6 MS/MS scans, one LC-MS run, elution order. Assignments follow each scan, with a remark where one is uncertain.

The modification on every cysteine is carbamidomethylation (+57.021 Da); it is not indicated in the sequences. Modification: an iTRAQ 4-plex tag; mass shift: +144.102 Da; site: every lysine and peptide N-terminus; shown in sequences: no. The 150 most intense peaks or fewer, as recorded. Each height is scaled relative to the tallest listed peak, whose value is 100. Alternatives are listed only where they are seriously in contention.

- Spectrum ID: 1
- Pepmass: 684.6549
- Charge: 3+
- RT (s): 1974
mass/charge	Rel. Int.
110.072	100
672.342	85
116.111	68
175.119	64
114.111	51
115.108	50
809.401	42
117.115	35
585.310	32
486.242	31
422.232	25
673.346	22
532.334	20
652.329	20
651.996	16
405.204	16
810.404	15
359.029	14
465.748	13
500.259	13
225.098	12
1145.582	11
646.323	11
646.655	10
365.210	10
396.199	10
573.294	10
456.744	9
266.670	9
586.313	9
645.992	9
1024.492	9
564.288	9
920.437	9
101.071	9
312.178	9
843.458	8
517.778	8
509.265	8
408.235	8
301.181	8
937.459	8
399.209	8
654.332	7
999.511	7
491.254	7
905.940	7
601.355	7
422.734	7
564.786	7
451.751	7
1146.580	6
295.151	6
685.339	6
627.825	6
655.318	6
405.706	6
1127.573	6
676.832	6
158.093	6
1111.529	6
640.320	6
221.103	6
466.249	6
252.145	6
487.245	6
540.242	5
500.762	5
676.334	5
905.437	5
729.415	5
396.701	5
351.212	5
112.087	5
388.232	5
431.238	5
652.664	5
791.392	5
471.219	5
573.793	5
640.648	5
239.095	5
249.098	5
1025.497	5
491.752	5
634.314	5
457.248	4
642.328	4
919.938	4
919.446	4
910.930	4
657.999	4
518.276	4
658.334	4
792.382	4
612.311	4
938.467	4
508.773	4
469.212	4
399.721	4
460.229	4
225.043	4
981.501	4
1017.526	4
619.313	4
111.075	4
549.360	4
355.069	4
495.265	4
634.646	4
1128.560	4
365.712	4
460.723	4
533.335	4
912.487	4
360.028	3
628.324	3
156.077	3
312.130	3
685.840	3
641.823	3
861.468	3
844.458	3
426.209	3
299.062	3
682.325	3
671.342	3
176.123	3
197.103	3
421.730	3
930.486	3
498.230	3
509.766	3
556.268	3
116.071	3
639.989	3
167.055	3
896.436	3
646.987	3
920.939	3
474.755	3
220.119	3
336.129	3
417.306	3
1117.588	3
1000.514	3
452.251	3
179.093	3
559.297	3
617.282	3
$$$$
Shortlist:
* KDS[+79.9663]QNSSQHSVSSHR 99%
Modifications: phosphorylation on S3
Protein: Membrane-associated guanylate kinase, WW and PDZ domain-containing protein 1 (Magi1, Q6RHR9)
Neutral mass: 2050.943 Da
Residues whose order the peaks leave open: S3-N5
Fragment matches: y1 175.119 | y2 312.178 | y3 399.209 | y4 486.242 | y5 585.310 | y6 672.342 | y7 809.401 | y7 2+ 405.204 | y8 937.459 | y9 1024.492 | y10 1111.529 | y10 2+ 556.268 | b1 417.306 | b2 532.334 | b2 2+ 266.670 | b5 2+ 471.219 | y1-NH3 158.093 | y2-NH3 295.151 | y4-NH3 469.212 | y6-H2O 654.332 | y6-NH3 655.318 | y7-H2O 791.392 | y7-NH3 792.382 | y7-H2O 2+ 396.199 | y8-H2O 919.446 | y8-NH3 920.437 | y8-H2O 2+ 460.229 | y8-NH3 2+ 460.723 | b3-H3PO4 601.355 | b3-H3PO4 2+ 301.181 | b4-H3PO4 729.415 | b4-H3PO4 2+ 365.210 | b5-H3PO4 843.458 | b5-H3PO4 2+ 422.232 | b6-H3PO4 930.486 | b6-H3PO4 2+ 465.748 | b7-H3PO4 1017.526 | b7-H3PO4 2+ 509.265 | b8-H3PO4 1145.582 | b8-H3PO4 2+ 573.294 | b9-H3PO4 2+ 641.823 | a3 671.342 | p-H3PO4 3+ 651.996 | int(HS-CO) 197.103 | int(HS) 225.098 | int(SSH) 312.130 | imm Q 101.071 | imm H 110.072 | imm R-NH3 112.087 | reporter ion 114.111 | reporter ion 115.108 | reporter ion 116.111 | reporter ion 117.115 | imm H isotope 111.075 | y1 isotope 176.123 | b4-H3PO4 2+ isotope 365.712 | y7-H2O 2+ isotope 396.701 | y7 2+ isotope 405.706 | b5-H3PO4 2+ isotope 422.734 | b6-H3PO4 2+ isotope 466.249 | y4 isotope 487.245 | b7-H3PO4 2+ isotope 509.766 | b2 isotope 533.335 | b8-H3PO4 2+ isotope 573.793 | y5 isotope 586.313 | b9-H3PO4 2+ isotope 642.328 | p-H3PO4 3+ isotope 652.329 | p-H3PO4 3+ 2nd isotope 652.664 | y6 isotope 673.346 | y7 isotope 810.404 | b5-H3PO4 isotope 844.458 | y8 isotope 938.467 | y9 isotope 1025.497 | b8-H3PO4 isotope 1146.580

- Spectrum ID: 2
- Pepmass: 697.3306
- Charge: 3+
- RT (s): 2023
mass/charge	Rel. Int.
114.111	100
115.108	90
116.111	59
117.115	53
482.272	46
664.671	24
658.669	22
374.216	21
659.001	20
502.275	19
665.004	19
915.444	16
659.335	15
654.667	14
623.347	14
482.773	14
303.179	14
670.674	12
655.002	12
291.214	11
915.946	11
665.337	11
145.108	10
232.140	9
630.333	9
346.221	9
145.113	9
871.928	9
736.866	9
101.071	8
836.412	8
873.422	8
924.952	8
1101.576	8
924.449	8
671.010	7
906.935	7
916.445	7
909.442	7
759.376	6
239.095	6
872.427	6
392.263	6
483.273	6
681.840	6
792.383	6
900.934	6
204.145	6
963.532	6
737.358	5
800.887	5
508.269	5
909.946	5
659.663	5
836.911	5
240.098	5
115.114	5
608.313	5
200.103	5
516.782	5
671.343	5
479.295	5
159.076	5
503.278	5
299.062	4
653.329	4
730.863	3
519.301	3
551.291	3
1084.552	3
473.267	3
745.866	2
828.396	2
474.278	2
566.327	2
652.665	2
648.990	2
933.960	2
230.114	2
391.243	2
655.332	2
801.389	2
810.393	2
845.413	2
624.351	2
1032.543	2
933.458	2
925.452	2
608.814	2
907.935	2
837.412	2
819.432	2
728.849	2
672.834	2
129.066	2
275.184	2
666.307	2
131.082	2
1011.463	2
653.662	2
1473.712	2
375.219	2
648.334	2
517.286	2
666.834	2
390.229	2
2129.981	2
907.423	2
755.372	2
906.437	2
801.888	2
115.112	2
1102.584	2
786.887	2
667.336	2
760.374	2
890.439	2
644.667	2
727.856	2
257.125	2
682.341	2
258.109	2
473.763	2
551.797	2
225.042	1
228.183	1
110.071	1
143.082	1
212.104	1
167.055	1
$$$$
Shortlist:
* SAAQQENSS[+79.9663]PSRGSSTK 98%
Modifications: phosphorylation on S9
Protein: CDKN2A-interacting protein (Cdkn2aip, Q8BI72)
Neutral mass: 2088.970 Da
Residues whose order the peaks leave open: S8-S9, P10-S11
Fragment matches: y1 291.214 | y2 392.263 | y3 479.295 | y4 566.327 | y5 623.347 | y6 2+ 390.229 | y8 963.532 | y8 2+ 482.272 | y11 2+ 666.307 | b1 232.140 | b2 303.179 | b3 374.216 | b4 502.275 | b5 630.333 | b6 759.376 | b7 873.422 | y8-H2O 2+ 473.267 | y8-NH3 2+ 473.763 | y9-H3PO4 2+ 516.782 | y12-H3PO4 2+ 681.840 | y13-H3PO4 2+ 745.866 | y15-H3PO4 2+ 845.413 | a1 204.145 | a2 275.184 | a3 346.221 | a4 474.278 | p-H3PO4 3+ 664.671 | int(AA) 143.082 | int(AQ) 200.103 | int(QE-CO) 230.114 | int(QE-H2O) 240.098 | int(QQ) 257.125 | int(QE) 258.109 | imm Q 101.071 | whole tag 145.108 | reporter ion 114.111 | reporter ion 115.108 | reporter ion 115.112 | reporter ion 115.114 | reporter ion 116.111 | reporter ion 117.115 | b3 isotope 375.219 | y8 2+ isotope 482.773 | y8 2+ 2nd isotope 483.273 | b4 isotope 503.278 | y9-H3PO4 2+ isotope 517.286 | y5 isotope 624.351 | p-H3PO4 3+ isotope 665.004 | p-H3PO4 3+ 2nd isotope 665.337 | y12-H3PO4 2+ isotope 682.341 | b6 isotope 760.374

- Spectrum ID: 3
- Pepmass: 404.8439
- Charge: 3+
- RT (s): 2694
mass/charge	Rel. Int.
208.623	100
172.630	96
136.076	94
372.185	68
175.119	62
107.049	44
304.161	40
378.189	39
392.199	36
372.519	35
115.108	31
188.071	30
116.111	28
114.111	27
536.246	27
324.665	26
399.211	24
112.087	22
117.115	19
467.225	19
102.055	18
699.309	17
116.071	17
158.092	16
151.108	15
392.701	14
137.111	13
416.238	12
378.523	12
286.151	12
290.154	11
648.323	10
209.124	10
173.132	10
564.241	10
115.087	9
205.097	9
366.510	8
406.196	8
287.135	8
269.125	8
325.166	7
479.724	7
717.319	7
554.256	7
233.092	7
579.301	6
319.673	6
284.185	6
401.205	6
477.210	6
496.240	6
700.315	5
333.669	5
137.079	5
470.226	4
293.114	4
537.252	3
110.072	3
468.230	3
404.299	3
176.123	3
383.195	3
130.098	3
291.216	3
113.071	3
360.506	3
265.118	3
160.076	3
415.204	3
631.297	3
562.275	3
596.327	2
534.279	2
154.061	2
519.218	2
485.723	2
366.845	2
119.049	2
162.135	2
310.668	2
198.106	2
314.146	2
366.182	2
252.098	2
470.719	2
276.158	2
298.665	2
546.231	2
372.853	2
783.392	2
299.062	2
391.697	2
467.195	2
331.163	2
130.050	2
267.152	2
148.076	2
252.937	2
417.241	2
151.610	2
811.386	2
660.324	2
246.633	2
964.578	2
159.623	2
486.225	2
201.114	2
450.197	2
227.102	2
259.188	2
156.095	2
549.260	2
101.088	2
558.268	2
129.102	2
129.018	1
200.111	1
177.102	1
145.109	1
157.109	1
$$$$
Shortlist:
* RDYS[+79.9663]YER 99%
Modifications: phosphorylation on S4
Protein: Protein PRRC2A (Prrc2a, Q7TSC1)
Neutral mass: 1211.510 Da
Residues whose order the peaks leave open: none
Fragment matches: y1 175.119 | y2 304.161 | y3 467.225 | b1 2+ 151.108 | b2 416.238 | b2 2+ 208.623 | b3 579.301 | b3 2+ 290.154 | y1-H2O 157.109 | y1-NH3 158.092 | y2-H2O 286.151 | y2-NH3 287.135 | y3-NH3 450.197 | y4-H3PO4 536.246 | y5-H3PO4 699.309 | b2-NH3 399.211 | b2-NH3 2+ 200.111 | b3-NH3 562.275 | b4-H3PO4 648.323 | b4-H3PO4 2+ 324.665 | b5-H3PO4 811.386 | b6-H3PO4 2+ 470.719 | p-H3PO4 3+ 372.185 | int(YE-CO) 265.118 | int(YE) 293.114 | imm E 102.055 | imm R-NH3 112.087 | imm Y 136.076 | whole tag 145.109 | reporter ion 114.111 | reporter ion 115.108 | reporter ion 116.111 | reporter ion 117.115 | imm Y isotope 137.079 | b1 2+ isotope 151.610 | y1 isotope 176.123 | b2 2+ isotope 209.124 | b4-H3PO4 2+ isotope 325.166 | p-H3PO4 3+ isotope 372.519 | p-H3PO4 3+ 2nd isotope 372.853 | b2 isotope 417.241 | y3 isotope 468.230 | y4-H3PO4 isotope 537.252 | y5-H3PO4 isotope 700.315

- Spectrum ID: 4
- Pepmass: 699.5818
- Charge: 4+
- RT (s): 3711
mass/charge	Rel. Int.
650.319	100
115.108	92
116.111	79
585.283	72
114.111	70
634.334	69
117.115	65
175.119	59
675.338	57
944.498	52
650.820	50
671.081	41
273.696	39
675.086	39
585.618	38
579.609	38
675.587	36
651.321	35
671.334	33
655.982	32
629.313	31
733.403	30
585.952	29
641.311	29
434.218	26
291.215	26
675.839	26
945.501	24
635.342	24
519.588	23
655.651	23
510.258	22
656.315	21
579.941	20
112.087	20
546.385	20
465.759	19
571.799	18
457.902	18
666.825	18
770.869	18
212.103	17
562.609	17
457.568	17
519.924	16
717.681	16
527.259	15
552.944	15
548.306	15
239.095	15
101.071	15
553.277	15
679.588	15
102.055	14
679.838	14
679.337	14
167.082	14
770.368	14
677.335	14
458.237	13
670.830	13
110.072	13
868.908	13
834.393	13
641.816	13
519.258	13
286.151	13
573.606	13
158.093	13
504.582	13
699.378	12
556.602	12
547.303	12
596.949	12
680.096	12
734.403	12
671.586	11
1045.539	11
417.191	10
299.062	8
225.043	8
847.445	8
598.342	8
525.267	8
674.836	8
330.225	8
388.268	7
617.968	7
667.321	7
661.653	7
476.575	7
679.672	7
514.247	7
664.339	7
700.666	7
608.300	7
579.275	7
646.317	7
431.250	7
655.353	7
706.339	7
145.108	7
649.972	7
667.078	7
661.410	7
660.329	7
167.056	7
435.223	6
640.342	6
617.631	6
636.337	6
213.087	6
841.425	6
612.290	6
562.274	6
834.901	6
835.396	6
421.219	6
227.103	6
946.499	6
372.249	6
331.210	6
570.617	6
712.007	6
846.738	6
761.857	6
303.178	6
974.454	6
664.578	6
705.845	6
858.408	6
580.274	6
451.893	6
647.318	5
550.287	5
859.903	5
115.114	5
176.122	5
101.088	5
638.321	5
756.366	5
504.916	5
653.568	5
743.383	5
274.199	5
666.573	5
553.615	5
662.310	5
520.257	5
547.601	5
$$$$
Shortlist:
* ARPESERERDGEQS[+79.9663]PNVSLMQR 75%
* ARPES[+79.9663]ERERDGEQSPNVSLMQR 25%
Too few site-determining ions to place the modification firmly.
Protein: DDB1- and CUL4-associated factor 6 (Dcaf6, Q9DC22)
Neutral mass: 2794.298 Da
Fragment matches under the best match: y1 175.119 | y2 303.178 | y3 434.218 | y4 547.303 | y5 634.334 | y6 733.403 | y7 847.445 | y8 944.498 | b2 372.249 | b4 598.342 | b8 2+ 550.287 | b10 3+ 457.568 | b11 3+ 476.575 | b12 3+ 519.588 | b13 3+ 562.274 | y1-NH3 158.093 | y2-NH3 286.151 | y3-NH3 417.191 | b10-NH3 2+ 677.335 | b11-NH3 2+ 705.845 | b12-NH3 2+ 770.368 | b13-NH3 2+ 834.393 | p-H3PO4 4+ 675.086 | imm Q 101.071 | imm E 102.055 | imm R-NH3 112.087 | whole tag 145.108 | reporter ion 114.111 | reporter ion 115.108 | reporter ion 115.114 | reporter ion 116.111 | reporter ion 117.115 | y1 isotope 176.122 | y3 isotope 435.223 | b10 3+ isotope 457.902 | b10 3+ 2nd isotope 458.237 | b12 3+ isotope 519.924 | b12 3+ 2nd isotope 520.257 | y5 isotope 635.342 | p-H3PO4 4+ isotope 675.338 | p-H3PO4 4+ 2nd isotope 675.587 | p-H3PO4 4+ 3rd isotope 675.839 | y6 isotope 734.403 | b12-NH3 2+ isotope 770.869 | b13-NH3 2+ isotope 834.901 | b13-NH3 2+ 2nd isotope 835.396 | y8 isotope 945.501 | y8 2nd isotope 946.499

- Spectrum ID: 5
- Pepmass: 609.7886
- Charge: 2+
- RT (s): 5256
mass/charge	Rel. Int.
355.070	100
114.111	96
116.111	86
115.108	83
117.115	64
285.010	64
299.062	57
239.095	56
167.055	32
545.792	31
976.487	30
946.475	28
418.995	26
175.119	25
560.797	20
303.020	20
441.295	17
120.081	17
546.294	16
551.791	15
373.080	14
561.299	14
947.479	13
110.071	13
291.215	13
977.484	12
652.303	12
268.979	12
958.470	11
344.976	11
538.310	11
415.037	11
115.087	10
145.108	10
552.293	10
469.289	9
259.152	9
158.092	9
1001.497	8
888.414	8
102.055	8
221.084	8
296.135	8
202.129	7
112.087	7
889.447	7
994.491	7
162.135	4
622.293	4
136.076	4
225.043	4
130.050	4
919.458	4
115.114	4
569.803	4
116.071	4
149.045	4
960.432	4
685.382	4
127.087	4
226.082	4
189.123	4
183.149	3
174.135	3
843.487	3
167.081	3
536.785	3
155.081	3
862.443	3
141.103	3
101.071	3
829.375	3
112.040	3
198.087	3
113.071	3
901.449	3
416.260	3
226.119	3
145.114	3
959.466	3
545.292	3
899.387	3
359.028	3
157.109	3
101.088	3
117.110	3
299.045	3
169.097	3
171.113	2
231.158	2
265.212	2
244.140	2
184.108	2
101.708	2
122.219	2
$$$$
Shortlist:
* GGPISFSSS[+79.9663]R 60%
* GGPIS[+79.9663]FSSSR 25%
* GGPISFSS[+79.9663]SR 5%
* GGPISFS[+79.9663]SSR 5%
Too few site-determining ions to place the modification firmly.
Protein: Myosin-10 (Myh10, Q61879)
Neutral mass: 1217.563 Da
Fragment matches under the best match: y1 175.119 | b1 202.129 | b2 259.152 | b4 469.289 | y1-H2O 157.109 | y1-NH3 158.092 | y2-H3PO4 244.140 | y6-H3PO4 652.303 | y8-H3PO4 862.443 | y9-H3PO4 919.458 | b5-H2O 538.310 | b6-H2O 685.382 | b9-H3PO4 946.475 | a1 174.135 | a2 231.158 | a4 441.295 | p-H3PO4 2+ 560.797 | imm R-NH3 112.087 | imm F 120.081 | whole tag 145.108 | reporter ion 114.111 | reporter ion 115.108 | reporter ion 115.114 | reporter ion 116.111 | reporter ion 117.110 | reporter ion 117.115 | p-H3PO4 2+ isotope 561.299 | b9-H3PO4 isotope 947.479

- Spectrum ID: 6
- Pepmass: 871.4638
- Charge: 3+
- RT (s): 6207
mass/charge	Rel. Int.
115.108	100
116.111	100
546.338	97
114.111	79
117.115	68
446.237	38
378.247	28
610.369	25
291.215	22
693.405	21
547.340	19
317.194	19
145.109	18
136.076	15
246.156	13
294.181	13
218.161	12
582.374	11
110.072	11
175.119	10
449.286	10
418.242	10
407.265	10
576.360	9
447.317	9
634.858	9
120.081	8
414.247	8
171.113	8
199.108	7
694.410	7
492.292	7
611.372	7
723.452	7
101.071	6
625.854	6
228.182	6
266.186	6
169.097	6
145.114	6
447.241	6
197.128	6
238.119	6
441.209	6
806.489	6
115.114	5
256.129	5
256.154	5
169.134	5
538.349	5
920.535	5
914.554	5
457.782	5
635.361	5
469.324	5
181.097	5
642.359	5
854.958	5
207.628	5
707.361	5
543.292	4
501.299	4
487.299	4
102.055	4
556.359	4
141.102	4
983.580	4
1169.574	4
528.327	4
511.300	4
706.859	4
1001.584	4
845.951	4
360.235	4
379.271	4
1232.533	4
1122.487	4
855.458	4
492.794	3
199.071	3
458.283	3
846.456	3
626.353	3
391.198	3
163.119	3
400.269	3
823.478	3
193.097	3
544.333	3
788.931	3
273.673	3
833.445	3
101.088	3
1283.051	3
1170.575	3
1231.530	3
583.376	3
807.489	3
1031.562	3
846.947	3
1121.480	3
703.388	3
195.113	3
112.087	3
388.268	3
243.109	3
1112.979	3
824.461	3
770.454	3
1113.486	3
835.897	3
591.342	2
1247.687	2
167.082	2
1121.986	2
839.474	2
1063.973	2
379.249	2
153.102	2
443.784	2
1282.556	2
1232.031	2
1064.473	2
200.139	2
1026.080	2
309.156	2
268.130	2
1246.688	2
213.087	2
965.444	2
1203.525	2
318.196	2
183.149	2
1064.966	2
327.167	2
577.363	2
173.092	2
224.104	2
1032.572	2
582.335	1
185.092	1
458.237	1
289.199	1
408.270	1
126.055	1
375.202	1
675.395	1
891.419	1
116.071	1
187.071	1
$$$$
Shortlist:
* TAEPVKS[+79.9663]PTSPTQNLFPASK 40%
* TAEPVKSPT[+79.9663]SPTQNLFPASK 35%
* TAEPVKSPTS[+79.9663]PTQNLFPASK 25%
Too few site-determining ions to place the modification firmly.
Protein: Transcription factor SOX-6 (Sox6, P40645)
Neutral mass: 2611.370 Da
Fragment matches under the best match: y1 291.215 | y2 378.247 | y3 449.286 | y4 546.338 | y4 2+ 273.673 | y5 693.405 | y6 806.489 | y7 920.535 | y10 1246.688 | b1 246.156 | b2 317.194 | b3 446.237 | b4 543.292 | b5 642.359 | b6 914.554 | b6 2+ 457.782 | y2-H2O 360.235 | y4-H2O 528.327 | y5-H2O 675.395 | y8-NH3 1031.562 | b7-H3PO4 983.580 | b7-H3PO4 2+ 492.292 | b9-H3PO4 2+ 591.342 | b10-H3PO4 2+ 634.858 | b14-H3PO4 2+ 854.958 | a1 218.161 | a2 289.199 | a3 418.242 | int(PA-CO) 141.102 | int(SP-H2O) 167.082 | int(PA) 169.097 | int(PV-CO) 169.134 | int(PT-CO) 171.113 | int(PT-H2O) 181.097 | int(SP) 185.092 | int(PV) 197.128 | int(PT) 199.108 | int(PAS-H2O) 238.119 | int(QN) 243.109 | int(PAS) 256.129 | int(PTQ-H2O) 309.156 | int(PTQ) 327.167 | int(NLF) 375.202 | int(PTQN) 441.209 | int(PVK) 469.324 | imm Q 101.071 | imm E 102.055 | imm F 120.081 | whole tag 145.109 | reporter ion 114.111 | reporter ion 115.108 | reporter ion 115.114 | reporter ion 116.111 | reporter ion 117.115 | b2 isotope 318.196 | y2 isotope 379.249 | b3 isotope 447.241 | b6 2+ isotope 458.283 | b7-H3PO4 2+ isotope 492.794 | y4 isotope 547.340 | b10-H3PO4 2+ isotope 635.361 | y5 isotope 694.410 | y6 isotope 807.489 | b14-H3PO4 2+ isotope 855.458 | y8-NH3 isotope 1032.572 | y10 isotope 1247.687

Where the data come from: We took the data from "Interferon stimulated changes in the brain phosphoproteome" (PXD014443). The sample comes from Mus musculus. Proteins were digested with trypsin. Spectrometer: Q Exactive.